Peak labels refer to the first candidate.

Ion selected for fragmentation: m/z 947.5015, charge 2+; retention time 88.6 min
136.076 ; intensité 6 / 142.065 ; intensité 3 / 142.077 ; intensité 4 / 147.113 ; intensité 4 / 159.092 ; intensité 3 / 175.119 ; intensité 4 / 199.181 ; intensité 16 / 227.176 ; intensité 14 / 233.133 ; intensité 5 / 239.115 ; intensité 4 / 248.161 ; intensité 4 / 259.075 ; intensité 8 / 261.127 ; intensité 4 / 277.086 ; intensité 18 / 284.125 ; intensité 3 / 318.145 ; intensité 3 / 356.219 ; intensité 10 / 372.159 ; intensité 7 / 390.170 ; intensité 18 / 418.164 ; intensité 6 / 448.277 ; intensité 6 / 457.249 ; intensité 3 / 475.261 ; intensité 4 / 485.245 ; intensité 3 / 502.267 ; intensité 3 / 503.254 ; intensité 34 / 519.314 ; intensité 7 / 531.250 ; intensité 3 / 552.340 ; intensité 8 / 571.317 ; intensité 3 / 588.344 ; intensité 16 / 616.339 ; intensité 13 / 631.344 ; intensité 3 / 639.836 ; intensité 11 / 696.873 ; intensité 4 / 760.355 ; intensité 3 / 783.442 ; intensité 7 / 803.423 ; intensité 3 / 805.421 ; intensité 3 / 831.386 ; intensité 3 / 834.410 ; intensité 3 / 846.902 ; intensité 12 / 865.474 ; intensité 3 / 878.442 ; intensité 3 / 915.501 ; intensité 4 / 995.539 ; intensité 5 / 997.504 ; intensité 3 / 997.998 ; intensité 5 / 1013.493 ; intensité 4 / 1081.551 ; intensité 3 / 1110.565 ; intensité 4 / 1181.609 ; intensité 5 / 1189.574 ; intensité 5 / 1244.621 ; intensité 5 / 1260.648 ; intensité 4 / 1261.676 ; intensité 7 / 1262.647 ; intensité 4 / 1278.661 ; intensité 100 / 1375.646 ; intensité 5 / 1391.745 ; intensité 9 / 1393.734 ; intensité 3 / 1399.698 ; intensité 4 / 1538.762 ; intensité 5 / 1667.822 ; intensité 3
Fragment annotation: 147.113 is y1, 248.161 is y2, 448.277 is y4, 519.314 is y5, 995.539 is y9, 1110.565 is y10, 1181.609 is y11, 1278.661 is y12, 639.836 is y12(2+), 1391.745 is y13, 1667.822 is y15, 834.410 is y15(2+), 227.176 is b2, 356.219 is b3, 503.254 is b4, 616.339 is b5, 1260.648 is y12-H2O, 485.245 is b4-H2O, 552.340 is b5-CH4SO, 199.181 is a2, 475.261 is a4, 588.344 is a5, 915.501 is p-CH4SO(2+), 233.133 is int M(+15.99)L-CO, 259.075 is int EM(+15.99)-H2O, 261.127 is int M(+15.99)L, 277.086 is int EM(+15.99), 284.125 is int PAD, 372.159 is int IEM(+15.99)-H2O, 390.170 is int IEM(+15.99)
Leading candidate: LIEM(+15.99)LPADSEFIASLTK (99%)
Elemental formula: C85H140N18O28S
Theoretical neutral mass: 1892.9805 Da
Error: +4.2 ppm
Protein match: AP complex subunit beta (WBGene00091984, A0A2A6BQS7)
Taxon: Pristionchus pacificus
Observed mass: 1892.988 Da

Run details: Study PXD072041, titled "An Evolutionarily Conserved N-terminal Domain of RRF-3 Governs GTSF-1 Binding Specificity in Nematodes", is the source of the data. Organisms in this study: Caenorhabditis briggsae and Pristionchus pacificus. Conditions of this sample: material: whole animals (gravid adults); genotype: wild type; treatment: IgG control (rabbit IgG); time: adult; extract: immunoprecipitation. Digest: trypsin. Spectra from Q Exactive Plus, fragmentation method HCD.